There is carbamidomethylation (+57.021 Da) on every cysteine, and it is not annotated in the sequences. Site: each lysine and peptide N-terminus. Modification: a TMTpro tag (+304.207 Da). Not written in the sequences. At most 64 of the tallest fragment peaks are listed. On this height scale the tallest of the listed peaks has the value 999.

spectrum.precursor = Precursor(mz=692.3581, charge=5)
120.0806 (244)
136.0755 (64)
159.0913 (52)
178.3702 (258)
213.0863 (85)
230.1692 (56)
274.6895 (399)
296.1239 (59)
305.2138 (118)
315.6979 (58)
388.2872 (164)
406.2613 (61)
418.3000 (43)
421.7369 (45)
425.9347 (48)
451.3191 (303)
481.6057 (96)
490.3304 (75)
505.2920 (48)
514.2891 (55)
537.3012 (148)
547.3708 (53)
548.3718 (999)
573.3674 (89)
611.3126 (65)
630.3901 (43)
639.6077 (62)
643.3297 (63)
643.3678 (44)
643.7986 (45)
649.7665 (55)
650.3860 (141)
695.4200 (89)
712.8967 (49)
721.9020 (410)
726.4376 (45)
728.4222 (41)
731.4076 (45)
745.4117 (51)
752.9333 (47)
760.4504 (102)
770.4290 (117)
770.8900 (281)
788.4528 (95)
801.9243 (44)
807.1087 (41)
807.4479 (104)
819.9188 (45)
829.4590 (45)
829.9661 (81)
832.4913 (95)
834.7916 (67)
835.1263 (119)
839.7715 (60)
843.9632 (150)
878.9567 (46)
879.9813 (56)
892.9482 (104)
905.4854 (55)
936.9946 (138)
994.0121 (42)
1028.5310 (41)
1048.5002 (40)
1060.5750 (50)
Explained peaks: {"451.3191": "y1 +K", "548.3718": "y2 +P", "274.6895": "y2++", "760.4504": "y4 +PD", "801.9243": "y9++", "406.2613": "b1 +T", "537.3012": "b2 +M", "650.3860": "b3 +I", "770.8900": "b10++", "892.9482": "b12++ +PF", "839.7715": "b17+++", "695.4200": "y8-H3PO4++", "752.9333": "y9-H3PO4++", "788.4528": "y10-H3PO4++", "832.4913": "b5-H3PO4", "721.9020": "b10-H3PO4++", "770.4290": "b11-H3PO4++", "843.9632": "b12-H3PO4++", "936.9946": "b14-H3PO4++", "994.0121": "b16-H3PO4++", "213.0863": "int(DP)", "490.3304": "int(GK)", "611.3126": "int(PERLD)", "120.0806": "F immonium", "305.2138": "tag ion"}
Proposed sequence: TMIIS[+79.9663]PERLDPFADGGKT[+79.9663]PDPK
P(correct): 99%
Next best: none in contention
Intensity explained: 64% | Backbone bonds with an ion: 10 of 21 | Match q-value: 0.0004 | Precursor neutral mass: 3456.754 Da | Residues the ladder does not order: I4-D10, P11-F12, D14-K17, P19-D20

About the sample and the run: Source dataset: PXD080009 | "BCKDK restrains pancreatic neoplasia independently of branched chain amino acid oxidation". Species of origin: Mus musculus. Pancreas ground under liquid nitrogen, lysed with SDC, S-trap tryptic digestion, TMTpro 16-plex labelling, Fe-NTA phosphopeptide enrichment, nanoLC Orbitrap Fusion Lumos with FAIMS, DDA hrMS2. Sample conditions: material: pancreas tissue; extract: phosphopeptide enrichment (Fe-NTA). The peptides come from proteins digested with trypsin. Instrument used: Orbitrap Fusion Lumos. Fragmentation used: HCD.